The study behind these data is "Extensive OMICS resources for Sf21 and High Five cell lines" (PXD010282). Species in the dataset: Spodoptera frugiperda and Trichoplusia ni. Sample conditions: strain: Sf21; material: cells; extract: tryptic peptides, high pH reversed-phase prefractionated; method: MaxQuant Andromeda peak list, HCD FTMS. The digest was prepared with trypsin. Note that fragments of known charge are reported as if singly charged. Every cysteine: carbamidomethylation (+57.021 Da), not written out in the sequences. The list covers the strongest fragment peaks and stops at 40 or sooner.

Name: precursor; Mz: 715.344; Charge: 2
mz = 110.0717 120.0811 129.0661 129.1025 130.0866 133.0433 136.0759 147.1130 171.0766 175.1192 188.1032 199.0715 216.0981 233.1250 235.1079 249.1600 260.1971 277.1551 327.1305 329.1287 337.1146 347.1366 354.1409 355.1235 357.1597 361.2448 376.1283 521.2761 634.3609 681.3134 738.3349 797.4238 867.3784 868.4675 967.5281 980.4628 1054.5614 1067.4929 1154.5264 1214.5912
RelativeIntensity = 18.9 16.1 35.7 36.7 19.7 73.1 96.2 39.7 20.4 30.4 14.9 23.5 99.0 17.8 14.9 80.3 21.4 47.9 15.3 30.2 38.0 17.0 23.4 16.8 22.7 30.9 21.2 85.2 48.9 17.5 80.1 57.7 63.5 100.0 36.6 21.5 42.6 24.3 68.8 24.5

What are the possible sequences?
TNCSVAYICTLK - 99%

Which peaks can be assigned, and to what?
129.1025: y1-18, 130.0866: y1-17, 133.0433: imm(C(cam)), 136.0759: imm(Y), 147.1130: y1, 188.1032: a2, 199.0715: b2-17, 216.0981: b2, 235.1079: int(AY), 249.1600: int(YI-28), 260.1971: y2, 277.1551: int(YI), 329.1287: int(CSV-18), 347.1366: int(CSV), 361.2448: y3, 376.1283: b3, 521.2761: y4, 634.3609: y5, 797.4238: y6, 868.4675: y7, 967.5281: y8, 1054.5614: y9, 1214.5912: y10

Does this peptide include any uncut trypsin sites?
There are none.

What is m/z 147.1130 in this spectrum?
m/z 147.1130 represents y1, namely the last residue (K), charge 1+.

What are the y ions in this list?
y1, y2, y3, y4, y5, y6, y7, y8, y9 and y10.

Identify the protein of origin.
Zinc phosphodiesterase ELAC protein 2 (LOC118281764, A0A9R0DKD7, Spodoptera frugiperda), residues 284 to 295; the same sequence is also encoded elsewhere (other genes: 1).